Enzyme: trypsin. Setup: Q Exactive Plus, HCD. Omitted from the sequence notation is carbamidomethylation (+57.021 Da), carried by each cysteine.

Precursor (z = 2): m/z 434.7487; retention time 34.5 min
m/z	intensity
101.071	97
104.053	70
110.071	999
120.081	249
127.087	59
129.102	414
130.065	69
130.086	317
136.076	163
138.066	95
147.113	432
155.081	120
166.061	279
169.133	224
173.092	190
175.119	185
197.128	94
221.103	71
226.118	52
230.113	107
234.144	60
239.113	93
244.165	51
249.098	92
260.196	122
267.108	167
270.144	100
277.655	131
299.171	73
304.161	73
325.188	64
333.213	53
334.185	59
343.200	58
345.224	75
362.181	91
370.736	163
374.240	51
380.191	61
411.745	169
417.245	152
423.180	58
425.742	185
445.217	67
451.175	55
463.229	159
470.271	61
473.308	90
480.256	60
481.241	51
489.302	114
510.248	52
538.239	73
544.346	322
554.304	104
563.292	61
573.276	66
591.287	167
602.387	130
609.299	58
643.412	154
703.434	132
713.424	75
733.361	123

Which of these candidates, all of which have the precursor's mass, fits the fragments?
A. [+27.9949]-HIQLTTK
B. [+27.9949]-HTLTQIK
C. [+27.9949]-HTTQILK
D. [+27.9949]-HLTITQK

B
Matches (b and y ions) = 3 for A, 10 for B, 7 for C and 5 for D.

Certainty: 85%
What each peak is: 101.071 is imm. Q, 110.071 is imm. H, 129.102 is y_1-H2O, 130.086 is y_1-NH3, 138.066 is a_1, 147.113 is y_1, 166.061 is b_1, 230.113 is TQ internal, 239.113 is a_2, 249.098 is b_2-H2O, 260.196 is y_2, 267.108 is b_2, 362.181 is b_3-H2O, 380.191 is b_3, 425.742 is parent-H2O 2+, 463.229 is b_4-H2O, 481.241 is b_4, 489.302 is y_4, 591.287 is b_5-H2O, 602.387 is y_5, 609.299 is b_5, 703.434 is y_6